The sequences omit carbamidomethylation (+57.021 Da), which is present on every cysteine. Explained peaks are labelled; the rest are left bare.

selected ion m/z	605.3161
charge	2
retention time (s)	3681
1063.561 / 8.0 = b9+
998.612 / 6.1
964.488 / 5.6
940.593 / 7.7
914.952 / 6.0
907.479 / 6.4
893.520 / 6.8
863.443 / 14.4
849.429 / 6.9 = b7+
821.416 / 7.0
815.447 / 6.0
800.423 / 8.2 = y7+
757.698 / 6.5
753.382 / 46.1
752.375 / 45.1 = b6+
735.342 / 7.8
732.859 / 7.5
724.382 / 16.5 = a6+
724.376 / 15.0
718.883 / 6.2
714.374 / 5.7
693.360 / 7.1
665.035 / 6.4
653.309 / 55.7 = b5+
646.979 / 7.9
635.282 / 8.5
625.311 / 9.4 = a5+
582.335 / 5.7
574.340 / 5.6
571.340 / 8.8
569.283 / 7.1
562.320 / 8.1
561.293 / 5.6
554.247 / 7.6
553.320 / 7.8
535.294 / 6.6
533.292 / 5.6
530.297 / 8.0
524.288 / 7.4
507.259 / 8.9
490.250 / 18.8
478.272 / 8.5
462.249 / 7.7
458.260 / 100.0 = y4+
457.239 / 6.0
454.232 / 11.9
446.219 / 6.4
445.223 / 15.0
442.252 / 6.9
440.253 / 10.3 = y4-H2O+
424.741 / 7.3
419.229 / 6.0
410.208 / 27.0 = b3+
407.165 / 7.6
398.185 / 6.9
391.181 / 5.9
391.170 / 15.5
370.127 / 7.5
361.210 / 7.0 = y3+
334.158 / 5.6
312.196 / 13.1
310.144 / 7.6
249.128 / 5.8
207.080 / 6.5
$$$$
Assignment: YVFWGVPITQ
Estimated probability: 95%
Mods: none
Molecular formula: C61H84N12O14
Theoretical neutral mass: 1208.6230 Da
Precursor mass error: -4.4 ppm
Cleavages seen: 5 of 9
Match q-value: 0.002
Measured neutral mass: 1208.618 Da
Specificity: one end was not made by the enzyme
Order taken from the database: Y1-F3, W4-G5, I8-T9

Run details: The sample under study is from Chryseobacterium nematophagum. Protein cleavage by trypsin. Measured on timsTOF HT.